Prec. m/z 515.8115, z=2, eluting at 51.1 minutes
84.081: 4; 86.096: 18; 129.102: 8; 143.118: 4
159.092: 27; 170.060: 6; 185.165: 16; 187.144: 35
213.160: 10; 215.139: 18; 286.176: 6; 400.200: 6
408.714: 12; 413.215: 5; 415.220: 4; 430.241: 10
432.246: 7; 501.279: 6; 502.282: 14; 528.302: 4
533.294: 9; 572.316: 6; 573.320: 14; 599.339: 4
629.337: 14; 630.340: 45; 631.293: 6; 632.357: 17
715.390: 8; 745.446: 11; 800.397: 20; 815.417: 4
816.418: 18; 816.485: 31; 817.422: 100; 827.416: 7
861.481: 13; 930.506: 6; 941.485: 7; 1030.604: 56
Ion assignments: y5 (533.294), y6 +V (632.357), y7 +I (745.446), y8 +A (816.485), b2 +TL (215.139), b3 +A (286.176), a2 (187.144), imm(K-NH3) (84.081), imm(L/I) (86.096)
Rank 1: TLAIVKGETV
Probability: 90%
Other possibilities: n/a
Chemical formula: C46H83N11O15
Monoisotopic mass: 1029.6070 Da
Precursor mass error: +1.4 ppm
Bond coverage: 4 of 9
From protein: Acylglycerol kinase, mitochondrial (AGK, Q53H12)
Protein's organism: Homo sapiens
Order taken from the database: T1-L2, K6-V10

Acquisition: This one is from Homo sapiens. Recorded for this sample: run type: fraction series; strain: SK-N-MC expressing HLA-A*02:01; material: cells; health: Ewing sarcoma; treatment: untreated; extract: HLA class I peptides (bb7.2 immunoprecipitation); fraction: 8. No protease was used to prepare these peptides. Measured on Orbitrap Fusion.